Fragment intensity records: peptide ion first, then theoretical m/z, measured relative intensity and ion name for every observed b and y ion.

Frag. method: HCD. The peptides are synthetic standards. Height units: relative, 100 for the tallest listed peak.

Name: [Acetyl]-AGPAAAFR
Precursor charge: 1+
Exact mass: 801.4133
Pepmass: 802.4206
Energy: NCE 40
m/z,rel_int,Annotation
171.076,2,b2
175.119,43,y1
268.129,53,b3
322.187,7,y2
339.166,100,b4
393.224,4,y3
410.203,64,b5
464.262,5,y4
481.241,15,b6
632.352,5,y6
689.373,11,y7

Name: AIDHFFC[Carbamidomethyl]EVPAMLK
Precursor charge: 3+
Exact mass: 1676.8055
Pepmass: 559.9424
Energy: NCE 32
m/z,rel_int,Annotation
147.113,6,y1
185.128,3,b2
260.197,10,y2
280.167,23,y5²⁺
366.179,2,b6²⁺
391.237,11,y3
437.214,7,b4
446.195,4,b7²⁺
462.274,9,y4
510.716,3,b8²⁺
559.327,100,y5
584.283,14,b5
658.396,9,y6
731.351,19,b6
747.349,2,y12²⁺
787.438,5,y7
891.382,10,b7
947.469,2,y8
1020.424,28,b8
1094.537,1,y9
1119.493,2,b9
1241.606,1,y10

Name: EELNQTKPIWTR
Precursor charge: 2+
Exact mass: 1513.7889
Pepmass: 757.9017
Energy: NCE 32
m/z,rel_int,Annotation
175.119,27,y1
259.092,35,b2
276.167,8,y2
372.177,4,b3
400.742,3,y6²⁺
462.246,13,y3
572.317,13,y9²⁺
575.330,3,y4
628.859,18,y10²⁺
672.383,100,y5
693.380,9,y11²⁺
800.478,22,y6
901.525,39,y7
1029.584,18,y8
1143.627,24,y9
1256.711,5,y10

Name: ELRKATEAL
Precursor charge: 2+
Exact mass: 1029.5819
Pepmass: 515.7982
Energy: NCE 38
m/z,rel_int,Annotation
132.102,100,y1
203.139,68,y2
243.134,11,b2
299.687,10,b5²⁺
350.211,7,b6²⁺
399.235,27,b3
414.732,16,b7²⁺
450.251,17,b8²⁺
527.330,23,b4
598.367,42,b5
699.415,33,b6
788.462,10,y7
828.457,82,b7
899.495,37,b8

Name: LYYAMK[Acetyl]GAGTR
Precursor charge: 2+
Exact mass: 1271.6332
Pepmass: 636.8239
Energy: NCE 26
m/z,rel_int,Annotation
175.119,9,y1
277.155,52,b2
333.188,11,y3
381.700,6,y7²⁺
404.225,3,y4
417.219,3,y8²⁺
440.218,16,b3
461.247,41,y5
498.750,31,y9²⁺
511.255,10,b4
580.282,4,y10²⁺
631.352,33,y6
762.393,47,y7
812.401,3,b6
833.430,62,y8
996.493,100,y9
997.481,23,b9
1159.556,8,y10

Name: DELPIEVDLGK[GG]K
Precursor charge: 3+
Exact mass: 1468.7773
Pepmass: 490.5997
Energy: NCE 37
m/z,rel_int,Annotation
147.113,6,y1
245.077,100,b2
280.182,1,y4²⁺
358.161,9,b3
389.251,29,y2
446.272,44,y3
455.214,11,b4
556.819,6,y9²⁺
559.356,34,y4
568.298,3,b5
674.383,30,y5
697.340,2,b6
773.452,19,y6
902.494,32,y7
1015.578,12,y8

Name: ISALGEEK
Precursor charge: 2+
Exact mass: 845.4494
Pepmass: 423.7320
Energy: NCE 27
m/z,rel_int,Annotation
147.113,2,y1
201.123,21,b2
272.160,6,b3
276.155,8,y2
405.198,1,y3
462.219,21,y4
575.304,18,y5
646.341,55,y6
733.373,100,y7

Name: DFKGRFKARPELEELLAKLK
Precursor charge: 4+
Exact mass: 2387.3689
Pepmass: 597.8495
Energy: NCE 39
m/z,rel_int,Annotation
147.113,100,y1
260.197,75,y2
263.103,4,b2
286.710,8,y5²⁺
388.292,17,y3
444.911,5,b11³⁺
459.329,52,y4
525.619,8,b13³⁺
553.815,4,b9²⁺
568.634,23,b14³⁺
572.413,44,y5
604.320,5,b5
606.328,11,b15³⁺
666.733,14,y17³⁺
666.862,20,b11²⁺
685.497,8,y6
709.432,41,y18³⁺
723.404,9,b12²⁺
787.926,37,b13²⁺
852.447,100,b14²⁺
908.989,40,b15²⁺
965.531,16,b16²⁺
1001.049,9,b17²⁺

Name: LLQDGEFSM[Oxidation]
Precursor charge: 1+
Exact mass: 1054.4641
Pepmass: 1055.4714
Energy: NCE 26
m/z,rel_int,Annotation
166.053,18,y1
227.175,12,b2
253.085,64,y2
355.234,26,b3
400.154,76,y3
470.261,24,b4
527.282,11,b5
529.196,16,y4
586.218,49,y5
656.325,91,b6
701.245,68,y6
803.393,86,b7
829.303,100,y7
890.425,48,b8
942.387,13,y8

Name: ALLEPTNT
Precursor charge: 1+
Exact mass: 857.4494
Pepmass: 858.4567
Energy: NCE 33
m/z,rel_int,Annotation
185.128,28,b2
234.108,28,y2
298.213,21,b3
335.156,11,y3
427.255,8,b4
432.209,100,y4
561.251,4,y5

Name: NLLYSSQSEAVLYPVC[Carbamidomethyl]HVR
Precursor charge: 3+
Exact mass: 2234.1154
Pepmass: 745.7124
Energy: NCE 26
m/z,rel_int,Annotation
175.119,4,y1
228.134,57,b2
274.187,2,y2
341.218,61,b3
384.203,11,y6²⁺
411.246,3,y3
465.734,9,y7²⁺
504.282,6,b4
571.277,6,y4
571.811,1,y9²⁺
670.345,5,y5
671.850,1,y11²⁺
715.366,6,y12²⁺
767.398,100,y6
779.396,5,y13²⁺
822.912,14,y14²⁺
866.428,40,y15²⁺
930.461,55,y7
947.959,79,y16²⁺
981.475,2,b17²⁺
1004.501,50,y17²⁺
1043.546,41,y8
1093.516,4,b10
1142.614,15,y9
1192.584,2,b11
1213.651,12,y10
1342.694,2,y11
1429.726,4,y12

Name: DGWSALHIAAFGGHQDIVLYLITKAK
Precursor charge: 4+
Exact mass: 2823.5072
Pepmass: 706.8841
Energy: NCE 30
m/z,rel_int,Annotation
147.113,11,y1
173.056,10,b2
218.150,10,y2
280.692,6,y5²⁺
337.234,10,y6²⁺
346.245,18,y3
359.135,24,b3
384.177,2,b7²⁺
418.766,19,y7²⁺
446.167,3,b4
447.293,57,y4
475.308,16,y8²⁺
476.238,7,b9²⁺
517.204,2,b5
524.842,2,y9²⁺
555.259,6,b16³⁺
560.377,100,y5
601.677,2,y16³⁺
630.288,2,b6
673.461,72,y6
732.416,25,y20³⁺
767.347,12,b7
770.111,9,y21³⁺
771.456,7,y13²⁺
774.871,6,b15²⁺
793.790,17,y22³⁺
799.967,2,y14²⁺
822.800,81,y23³⁺
828.478,17,y15²⁺
832.384,62,b16²⁺
836.524,68,y7
880.431,20,b8
884.827,11,y24³⁺
888.926,90,b17²⁺
902.012,13,y16²⁺
903.834,3,y25³⁺
937.530,26,y17²⁺
938.460,98,b18²⁺
949.608,34,y8
973.049,37,y18²⁺
995.003,51,b19²⁺
1022.505,9,b10
1029.591,14,y19²⁺
1048.677,8,y9
1076.534,18,b20²⁺
1098.120,6,y20²⁺
1169.574,6,b11
1276.787,3,y11